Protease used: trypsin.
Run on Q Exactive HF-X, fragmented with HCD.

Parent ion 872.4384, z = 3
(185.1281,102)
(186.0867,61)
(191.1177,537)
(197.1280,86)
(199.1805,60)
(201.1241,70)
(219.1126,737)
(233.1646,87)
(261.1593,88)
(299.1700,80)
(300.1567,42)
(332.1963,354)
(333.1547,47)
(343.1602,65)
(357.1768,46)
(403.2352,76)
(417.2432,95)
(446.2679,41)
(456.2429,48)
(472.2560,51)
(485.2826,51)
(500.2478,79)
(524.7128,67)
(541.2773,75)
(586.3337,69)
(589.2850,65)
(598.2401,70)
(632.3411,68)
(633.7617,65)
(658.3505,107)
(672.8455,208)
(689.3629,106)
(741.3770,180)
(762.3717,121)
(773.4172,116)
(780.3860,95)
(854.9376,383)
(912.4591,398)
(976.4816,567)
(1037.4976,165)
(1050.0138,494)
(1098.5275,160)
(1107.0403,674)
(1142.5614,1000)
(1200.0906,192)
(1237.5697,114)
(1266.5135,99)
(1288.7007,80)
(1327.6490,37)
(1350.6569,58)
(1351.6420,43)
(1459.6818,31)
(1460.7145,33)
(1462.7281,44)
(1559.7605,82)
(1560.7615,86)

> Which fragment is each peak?
y3 417.2432
y6 773.4172
y11²⁺ 672.8455
y12²⁺ 741.3770
y14²⁺ 854.9376
y15²⁺ 912.4591
y16²⁺ 976.4816
y17²⁺ 1050.0138
y18²⁺ 1107.0403
y19²⁺ 1142.5614
b2 219.1126
b3 332.1963
b4 403.2352
y11-NH3 1327.6490
y18-NH3²⁺ 1098.5275
b5-NH3 500.2478
a2 191.1177
int(IA) 185.1281
int(AN) 186.0867
int(FI-CO) 233.1646
int(FI) 261.1593
int(IAN) 299.1700
int(ANF) 333.1547
int(DNL) 343.1602
int(LNE) 357.1768

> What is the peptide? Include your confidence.
AFIANFQDNLHSVNRDLNELER (0.99)

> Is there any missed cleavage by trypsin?
1 left uncut: after R15.